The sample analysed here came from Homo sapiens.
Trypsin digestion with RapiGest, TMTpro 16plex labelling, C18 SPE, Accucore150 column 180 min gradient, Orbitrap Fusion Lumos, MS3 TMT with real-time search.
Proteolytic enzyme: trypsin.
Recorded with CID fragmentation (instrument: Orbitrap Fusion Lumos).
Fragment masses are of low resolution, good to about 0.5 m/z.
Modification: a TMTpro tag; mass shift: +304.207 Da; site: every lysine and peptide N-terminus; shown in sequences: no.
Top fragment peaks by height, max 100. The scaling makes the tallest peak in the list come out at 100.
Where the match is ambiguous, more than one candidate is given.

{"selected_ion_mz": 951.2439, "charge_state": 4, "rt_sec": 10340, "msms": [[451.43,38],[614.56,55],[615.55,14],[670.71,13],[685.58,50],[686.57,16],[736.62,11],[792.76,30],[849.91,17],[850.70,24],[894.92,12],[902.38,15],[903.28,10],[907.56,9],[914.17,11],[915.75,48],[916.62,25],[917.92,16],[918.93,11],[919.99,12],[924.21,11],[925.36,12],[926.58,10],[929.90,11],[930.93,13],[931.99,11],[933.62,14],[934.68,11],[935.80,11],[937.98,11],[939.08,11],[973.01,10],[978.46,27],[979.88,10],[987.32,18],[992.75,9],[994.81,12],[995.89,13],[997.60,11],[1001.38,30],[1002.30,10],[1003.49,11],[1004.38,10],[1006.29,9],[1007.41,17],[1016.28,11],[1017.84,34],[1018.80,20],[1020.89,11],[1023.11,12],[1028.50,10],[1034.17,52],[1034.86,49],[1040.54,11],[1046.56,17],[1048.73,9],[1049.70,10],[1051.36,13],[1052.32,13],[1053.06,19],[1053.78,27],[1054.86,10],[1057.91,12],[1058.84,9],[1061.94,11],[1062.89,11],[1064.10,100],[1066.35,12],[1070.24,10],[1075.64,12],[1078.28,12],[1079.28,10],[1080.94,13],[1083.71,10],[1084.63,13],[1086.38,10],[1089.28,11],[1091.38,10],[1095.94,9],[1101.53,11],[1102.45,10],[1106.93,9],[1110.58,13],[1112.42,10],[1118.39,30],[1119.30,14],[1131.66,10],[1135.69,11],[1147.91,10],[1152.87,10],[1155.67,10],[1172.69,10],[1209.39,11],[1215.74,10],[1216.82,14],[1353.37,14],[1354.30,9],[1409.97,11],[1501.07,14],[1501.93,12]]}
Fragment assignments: 451.43: y1 +K, 614.56: y2 +Y, 685.58: y3 +A, 987.32: y15++, 997.60: b6, 670.71: b9++ +VDQ, 915.75: b13++, 1017.84: b15++ +GF, 1353.37: b21++, 1409.97: b22++ +I, 615.55: y2 iso1, 686.57: y3 iso1
First choice: HVVLDEVDQMLDMGFADQVEEILSVAYK
Estimated confidence: 0.90
Formula: C157[13C]14H271N35[15N]4O53S2
Theoretical neutral mass: 3800.9502 Da
Cleavages seen: 9 of 27
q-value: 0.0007
Protein: Nucleolar RNA helicase 2 (DDX21, Q9NR30)
Residues: 335-362
Precursor neutral mass: 3800.946 Da
Stretches of unproven order: H1-E6, V7-Q9, M10-M13, G14-F15, A16-E21, L23-V25